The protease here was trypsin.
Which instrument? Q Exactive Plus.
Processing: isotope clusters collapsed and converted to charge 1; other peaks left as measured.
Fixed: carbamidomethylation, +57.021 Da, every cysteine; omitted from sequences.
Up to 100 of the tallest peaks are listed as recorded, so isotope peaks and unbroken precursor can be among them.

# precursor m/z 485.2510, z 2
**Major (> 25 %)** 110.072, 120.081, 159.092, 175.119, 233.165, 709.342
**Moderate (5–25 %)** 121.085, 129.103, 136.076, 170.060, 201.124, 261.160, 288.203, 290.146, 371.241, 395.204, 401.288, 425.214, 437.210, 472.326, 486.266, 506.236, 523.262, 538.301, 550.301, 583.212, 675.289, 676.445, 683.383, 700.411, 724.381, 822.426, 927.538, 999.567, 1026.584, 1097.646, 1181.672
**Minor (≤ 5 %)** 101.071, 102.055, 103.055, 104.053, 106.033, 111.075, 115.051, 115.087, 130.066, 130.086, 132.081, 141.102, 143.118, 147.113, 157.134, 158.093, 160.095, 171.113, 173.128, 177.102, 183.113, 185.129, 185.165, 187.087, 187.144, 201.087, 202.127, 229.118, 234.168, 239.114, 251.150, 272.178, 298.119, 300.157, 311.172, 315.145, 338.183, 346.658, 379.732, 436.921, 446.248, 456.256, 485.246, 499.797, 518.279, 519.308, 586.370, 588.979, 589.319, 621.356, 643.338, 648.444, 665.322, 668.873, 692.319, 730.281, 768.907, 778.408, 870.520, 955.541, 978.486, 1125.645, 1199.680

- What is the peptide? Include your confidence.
  FLWQGYR [0.99]

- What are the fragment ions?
  y1 175.119
y2 338.183
y3 395.204
y4 523.262
y5 709.342
y6 822.426
b2 261.160
y1-NH3 158.093
y4-NH3 506.236
y5-NH3 692.319
y5-NH3^2+ 346.658
a2 233.165
int(WQ) 315.145
Q immonium 101.071
F immonium 120.081
Y immonium 136.076
W immonium 159.092
F immonium isotope 121.085
W immonium isotope 160.095
a2 isotope 234.168

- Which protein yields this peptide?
  DUF6531 domain-containing protein (N5E88_10855, A0AA42QYH1), residues 1117 to 1123 (not unique: other genes encoding it, 7).

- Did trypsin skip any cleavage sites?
  Zero.

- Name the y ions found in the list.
  y1, y2, y3, y4, y5 and y6.